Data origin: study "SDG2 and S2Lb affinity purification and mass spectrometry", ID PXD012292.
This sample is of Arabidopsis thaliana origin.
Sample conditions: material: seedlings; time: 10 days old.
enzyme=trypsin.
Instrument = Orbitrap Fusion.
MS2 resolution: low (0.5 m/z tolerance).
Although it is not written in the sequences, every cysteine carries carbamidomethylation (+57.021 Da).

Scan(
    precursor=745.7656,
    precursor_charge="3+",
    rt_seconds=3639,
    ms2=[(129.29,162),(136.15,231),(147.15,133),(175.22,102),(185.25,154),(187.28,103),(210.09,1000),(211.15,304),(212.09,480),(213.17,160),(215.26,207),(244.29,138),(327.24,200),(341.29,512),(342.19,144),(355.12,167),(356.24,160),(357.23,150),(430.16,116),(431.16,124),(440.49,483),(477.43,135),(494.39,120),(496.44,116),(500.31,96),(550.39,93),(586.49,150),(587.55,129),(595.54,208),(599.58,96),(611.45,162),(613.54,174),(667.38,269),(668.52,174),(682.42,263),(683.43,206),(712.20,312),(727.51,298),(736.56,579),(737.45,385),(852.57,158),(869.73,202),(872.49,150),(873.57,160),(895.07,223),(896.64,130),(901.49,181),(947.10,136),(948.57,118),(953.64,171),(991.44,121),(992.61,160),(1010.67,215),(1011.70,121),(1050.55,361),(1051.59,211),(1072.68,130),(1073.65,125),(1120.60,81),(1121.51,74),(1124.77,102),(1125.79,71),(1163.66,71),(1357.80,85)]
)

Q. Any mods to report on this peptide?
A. No, nothing to report.

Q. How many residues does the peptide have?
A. 22 residues in total.

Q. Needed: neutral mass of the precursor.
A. (m/z − 1.00728) × 3 = 2234.275 Da.

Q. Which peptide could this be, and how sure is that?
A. RLIIVGSITGNTNTLAGNVPPK
Match probability: 99%

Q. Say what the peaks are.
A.
- 147.15: y1
- 244.29: y2
- 341.29: y3
- 440.49: y4
- 477.43: b9²⁺
- 496.44: b4
- 595.54: b5
- 611.45: y6
- 613.54: y12²⁺ or b12²⁺
- 682.42: y7
- 712.20: b14-H2O²⁺
- 852.57: b8
- 896.64: y9
- 953.64: b9
- 992.61: y10-H2O or b10-H2O
- 1010.67: y10 or b10
- 1124.77: b11
- 1125.79: b11 13C

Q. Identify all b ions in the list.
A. b4, b5, b8, b9 and b11.

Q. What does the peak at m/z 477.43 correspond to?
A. The peak at m/z 477.43 is b9²⁺: the first 9 residues (RLIIVGSIT), charge 2+.

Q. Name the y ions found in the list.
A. y1, y2, y3, y4, y6, y7 and y9.